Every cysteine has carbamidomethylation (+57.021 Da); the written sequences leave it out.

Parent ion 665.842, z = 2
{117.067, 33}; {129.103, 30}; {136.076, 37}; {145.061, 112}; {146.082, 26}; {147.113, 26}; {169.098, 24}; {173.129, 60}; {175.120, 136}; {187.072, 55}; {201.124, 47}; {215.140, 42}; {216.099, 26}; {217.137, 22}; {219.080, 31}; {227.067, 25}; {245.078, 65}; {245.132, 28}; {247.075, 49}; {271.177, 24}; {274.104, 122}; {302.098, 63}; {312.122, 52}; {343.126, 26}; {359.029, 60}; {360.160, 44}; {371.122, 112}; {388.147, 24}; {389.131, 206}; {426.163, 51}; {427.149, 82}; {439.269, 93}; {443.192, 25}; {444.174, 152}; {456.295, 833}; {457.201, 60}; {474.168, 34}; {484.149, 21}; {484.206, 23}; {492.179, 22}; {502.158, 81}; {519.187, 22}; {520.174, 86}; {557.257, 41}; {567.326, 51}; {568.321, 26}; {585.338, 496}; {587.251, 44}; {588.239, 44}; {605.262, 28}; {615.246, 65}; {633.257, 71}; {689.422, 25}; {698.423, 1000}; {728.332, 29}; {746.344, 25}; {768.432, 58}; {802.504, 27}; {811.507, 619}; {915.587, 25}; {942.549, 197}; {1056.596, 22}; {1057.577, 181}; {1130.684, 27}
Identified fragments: 175.120 (y1 +R); 456.295 (y4 +PAL); 585.338 (y5 +E); 698.423 (y6 +L); 811.507 (y7 +L); 942.549 (y8 +M); 1057.577 (y9 +N[Deamidated]); 145.061 (b2 +SG); 274.104 (b3 +E); 389.131 (b4 +N[Deamidated]); 520.174 (b5 +M); 633.257 (b6 +L); 746.344 (b7 +L); 271.177 (y2-17); 439.269 (y4-17); 567.326 (y5-18); 371.122 (b4-18); 502.158 (b5-18); 615.246 (b6-18); 728.332 (b7-18); 117.067 (a2); 492.179 (a5); 605.262 (a6); 169.098 (int(PA)); 187.072 (int(GE)); 217.137 (int(ML-28)); 219.080 (int(N[Deamidated]M-28)); 227.067 (int(EN[Deamidated]-18)); 245.078 (int(EN[Deamidated])); 245.132 (int(ML)); 247.075 (int(N[Deamidated]M)); 302.098 (int(GEN[Deamidated])); 360.160 (int(N[Deamidated]ML))
Assignment: SGEN[Deamidated]MLLEPALR, confident, 99%
Mods: deamidation on N4 | Molecular formula: C56H95N15O20S | Calculated mass: 1329.6599 Da | Explained intensity: 80% | Cleavages seen: 8 of 11 | Protein match: Uncharacterized protein C1orf87 (C1orf87, Q8N0U7) | Position in protein: 530-541 | Species: Homo sapiens | Observed mass: 1329.669 Da

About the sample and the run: The analysed material came from Homo sapiens. Protease used: trypsin. Fragmentation method: HCD.